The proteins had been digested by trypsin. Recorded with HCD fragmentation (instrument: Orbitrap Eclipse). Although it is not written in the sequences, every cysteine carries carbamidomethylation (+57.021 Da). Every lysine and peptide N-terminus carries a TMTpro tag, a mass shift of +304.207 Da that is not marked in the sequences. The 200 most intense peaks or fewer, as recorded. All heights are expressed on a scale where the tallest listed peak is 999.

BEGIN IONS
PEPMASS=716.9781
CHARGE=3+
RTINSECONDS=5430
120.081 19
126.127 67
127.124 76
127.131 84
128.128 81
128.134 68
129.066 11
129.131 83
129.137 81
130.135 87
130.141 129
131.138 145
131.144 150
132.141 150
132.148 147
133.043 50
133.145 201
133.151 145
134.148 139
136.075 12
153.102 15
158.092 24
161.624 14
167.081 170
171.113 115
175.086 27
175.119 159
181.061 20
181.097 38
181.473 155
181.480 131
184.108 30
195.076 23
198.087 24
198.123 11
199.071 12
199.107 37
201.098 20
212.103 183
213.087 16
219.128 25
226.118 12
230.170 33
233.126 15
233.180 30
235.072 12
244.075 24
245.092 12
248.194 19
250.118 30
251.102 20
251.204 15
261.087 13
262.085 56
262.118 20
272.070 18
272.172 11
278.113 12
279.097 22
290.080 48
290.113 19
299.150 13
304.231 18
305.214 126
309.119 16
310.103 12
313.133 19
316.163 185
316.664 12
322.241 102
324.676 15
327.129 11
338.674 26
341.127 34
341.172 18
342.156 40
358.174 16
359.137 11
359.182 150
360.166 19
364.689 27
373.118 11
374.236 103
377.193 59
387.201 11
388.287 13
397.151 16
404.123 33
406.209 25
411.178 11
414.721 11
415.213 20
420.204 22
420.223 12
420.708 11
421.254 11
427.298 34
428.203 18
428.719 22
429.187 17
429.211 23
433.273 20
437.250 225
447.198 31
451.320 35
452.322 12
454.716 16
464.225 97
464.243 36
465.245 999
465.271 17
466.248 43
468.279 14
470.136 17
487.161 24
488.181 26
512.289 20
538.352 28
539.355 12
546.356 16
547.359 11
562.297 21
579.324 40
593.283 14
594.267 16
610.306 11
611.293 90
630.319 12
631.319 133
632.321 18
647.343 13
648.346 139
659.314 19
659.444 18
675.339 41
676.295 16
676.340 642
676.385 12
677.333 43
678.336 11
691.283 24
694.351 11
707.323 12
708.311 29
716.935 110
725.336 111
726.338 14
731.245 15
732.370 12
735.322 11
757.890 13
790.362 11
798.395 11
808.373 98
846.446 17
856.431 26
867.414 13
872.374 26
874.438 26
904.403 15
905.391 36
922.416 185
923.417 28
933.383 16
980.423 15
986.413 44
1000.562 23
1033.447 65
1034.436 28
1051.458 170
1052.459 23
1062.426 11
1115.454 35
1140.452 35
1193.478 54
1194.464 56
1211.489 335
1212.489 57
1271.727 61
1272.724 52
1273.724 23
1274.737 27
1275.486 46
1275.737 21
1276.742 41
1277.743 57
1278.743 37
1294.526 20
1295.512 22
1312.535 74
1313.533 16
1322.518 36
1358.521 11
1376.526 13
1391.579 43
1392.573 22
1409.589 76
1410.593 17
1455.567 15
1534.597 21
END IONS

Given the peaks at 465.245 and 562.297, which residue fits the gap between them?
Subtraction gives 97.052, which matches the residue mass of proline (P) (97.053).

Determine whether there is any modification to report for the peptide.
Yes; oxidation on M9 and oxidation on W13.

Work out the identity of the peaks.
175.119 y1
377.193 y2
464.225 y3
611.293 y4
725.336 y5
872.374 y6
986.413 y7
1115.454 y8
1275.486 y9
1376.526 y10
465.245 b1
562.297 b2
676.340 b3
874.438 b5
158.092 y1-NH3
359.182 y2-H2O
360.166 y2-NH3
447.198 y3-NH3
593.283 y4-H2O
594.267 y4-NH3
707.323 y5-H2O
708.311 y5-NH3
808.373 y6-CH4SO
922.416 y7-CH4SO
1051.458 y8-CH4SO
1211.489 y9-CH4SO
1312.535 y10-CH4SO
1358.521 y10-H2O
1409.589 y11-CH4SO
1455.567 y11-H2O
659.314 b3-NH3
856.431 b5-H2O
437.250 a1
648.346 a3
846.446 a5
341.127 int(PTC-H2O)
359.137 int(PTC)
404.123 int(CEN)
488.181 int(PTCE)
120.081 imm. F
133.043 imm. C(cam)
305.214 intact tag
126.127 tag reporter
127.124 tag reporter
127.131 tag reporter
128.128 tag reporter
128.134 tag reporter
129.131 tag reporter
129.137 tag reporter
130.135 tag reporter
130.141 tag reporter
131.138 tag reporter
131.144 tag reporter
132.141 tag reporter
132.148 tag reporter
133.145 tag reporter
133.151 tag reporter
134.148 tag reporter
466.248 b1+i
726.338 y5+i
923.417 y7-CH4SO+i
1052.459 y8-CH4SO+i
1212.489 y9-CH4SO+i
1313.533 y10-CH4SO+i
1410.593 y11-CH4SO+i

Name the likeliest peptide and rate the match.
1. CPNPTCENM(+15.99)NFSW(+15.99)R, probability 0.90

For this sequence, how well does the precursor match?
The mass error is -1.1 ppm, as the calculated m/z is 716.9789.

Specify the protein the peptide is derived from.
RNA-binding protein FUS (FUS, P35637, Homo sapiens), residues 428 to 441 (other genes whose proteins hold it: 3).

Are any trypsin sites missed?
There are none.

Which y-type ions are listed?
y1, y2, y3, y4, y5, y6, y7, y8, y9 and y10.